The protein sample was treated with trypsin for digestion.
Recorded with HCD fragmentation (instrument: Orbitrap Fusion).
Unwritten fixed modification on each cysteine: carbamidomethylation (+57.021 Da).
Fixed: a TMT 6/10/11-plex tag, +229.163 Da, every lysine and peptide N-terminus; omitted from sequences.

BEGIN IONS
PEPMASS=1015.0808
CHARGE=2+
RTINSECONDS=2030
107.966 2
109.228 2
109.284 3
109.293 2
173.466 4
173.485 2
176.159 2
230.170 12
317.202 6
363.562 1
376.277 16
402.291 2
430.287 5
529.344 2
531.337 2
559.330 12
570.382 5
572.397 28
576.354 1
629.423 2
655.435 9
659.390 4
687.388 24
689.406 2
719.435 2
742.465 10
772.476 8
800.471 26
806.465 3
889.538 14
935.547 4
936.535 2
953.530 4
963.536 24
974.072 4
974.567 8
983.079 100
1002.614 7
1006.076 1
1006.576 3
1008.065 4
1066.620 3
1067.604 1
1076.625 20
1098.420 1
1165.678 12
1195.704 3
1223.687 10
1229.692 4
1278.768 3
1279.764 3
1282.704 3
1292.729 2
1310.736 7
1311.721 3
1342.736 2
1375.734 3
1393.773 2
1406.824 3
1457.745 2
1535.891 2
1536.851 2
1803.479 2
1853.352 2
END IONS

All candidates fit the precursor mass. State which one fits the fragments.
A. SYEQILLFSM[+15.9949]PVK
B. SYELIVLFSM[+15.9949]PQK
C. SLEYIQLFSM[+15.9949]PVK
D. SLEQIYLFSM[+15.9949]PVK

Choice D (SLEQIYLFSM[+15.9949]PVK).

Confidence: confident
Assignments:
983.079 precursor-CH4SO²⁺
572.397 y3
800.471 b5
687.388 b4
963.536 b6
1076.625 b7
376.277 y1
889.538 y6-CH4SO
559.330 b3
230.170 cleaved tag
1165.678 y8-CH4SO
1223.687 b8
742.465 y5-CH4SO
655.435 y4-CH4SO
772.476 a5
1002.614 y7-CH4SO
1310.736 b9
317.202 b1
430.287 b2
935.547 a6
659.390 a4
953.530 y6
1229.692 y8
806.465 y5
1279.764 y9-CH4SO+i
1066.620 y7
1006.576 precursor-NH3²⁺
1406.824 y10-CH4SO
1278.768 y9-CH4SO
719.435 y4
1457.745 b10
531.337 a3
402.291 a2
1006.076 precursor-H2O²⁺